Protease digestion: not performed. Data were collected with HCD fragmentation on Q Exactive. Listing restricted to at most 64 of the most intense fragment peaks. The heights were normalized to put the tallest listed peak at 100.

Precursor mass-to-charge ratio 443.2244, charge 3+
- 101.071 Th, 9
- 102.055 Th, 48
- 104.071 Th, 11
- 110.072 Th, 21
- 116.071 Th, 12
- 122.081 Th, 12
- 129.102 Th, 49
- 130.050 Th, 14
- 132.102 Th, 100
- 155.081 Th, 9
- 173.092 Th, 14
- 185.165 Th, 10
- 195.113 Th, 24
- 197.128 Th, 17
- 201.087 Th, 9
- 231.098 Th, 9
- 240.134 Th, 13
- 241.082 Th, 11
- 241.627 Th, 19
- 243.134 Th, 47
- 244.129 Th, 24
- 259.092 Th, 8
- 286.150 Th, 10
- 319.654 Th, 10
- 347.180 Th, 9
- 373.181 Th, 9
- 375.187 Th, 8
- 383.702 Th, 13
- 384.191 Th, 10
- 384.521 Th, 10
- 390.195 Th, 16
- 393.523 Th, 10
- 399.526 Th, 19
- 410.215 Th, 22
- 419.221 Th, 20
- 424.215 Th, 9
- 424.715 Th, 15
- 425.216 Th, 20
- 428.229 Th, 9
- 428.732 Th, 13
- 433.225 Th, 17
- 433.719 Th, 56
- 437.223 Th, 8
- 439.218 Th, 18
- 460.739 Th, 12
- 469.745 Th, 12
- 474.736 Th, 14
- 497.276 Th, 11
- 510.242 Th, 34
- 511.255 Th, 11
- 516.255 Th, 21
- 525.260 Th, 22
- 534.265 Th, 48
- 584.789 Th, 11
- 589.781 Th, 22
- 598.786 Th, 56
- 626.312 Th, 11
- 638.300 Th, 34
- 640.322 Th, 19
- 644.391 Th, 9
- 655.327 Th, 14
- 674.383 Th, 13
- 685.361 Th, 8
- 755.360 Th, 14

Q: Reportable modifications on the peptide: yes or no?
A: None to report.

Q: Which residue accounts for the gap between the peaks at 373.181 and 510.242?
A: Between the peaks lies a gap of 137.061, matching histidine (H), for which the residue mass is 137.059.

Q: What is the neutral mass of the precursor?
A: Using (m/z − 1.00728) × 3, the mass is 1326.651 Da.

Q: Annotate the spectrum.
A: 101.071 imm Q; 102.055 imm E; 110.072 imm H; 132.102 y1; 155.081 AT-18 internal; 173.092 AT internal; 231.098 TE internal; 241.082 EE-18 internal; 243.134 y2-18; 259.092 EE internal; 286.150 b2; 319.654 b5^2+; 373.181 b3; 375.187 b6-17^2+; 383.702 b6^2+; 410.215 b7-18^2+; 419.221 b7^2+; 437.223 p-18^3+; 460.739 b8-18^2+; 469.745 b8^2+; 510.242 b4; 525.260 b9-18^2+; 534.265 b9^2+; 589.781 b10-18^2+; 598.786 b10^2+; 638.300 b5

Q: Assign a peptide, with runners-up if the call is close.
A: RESHQKATEEL (confidence 0.99)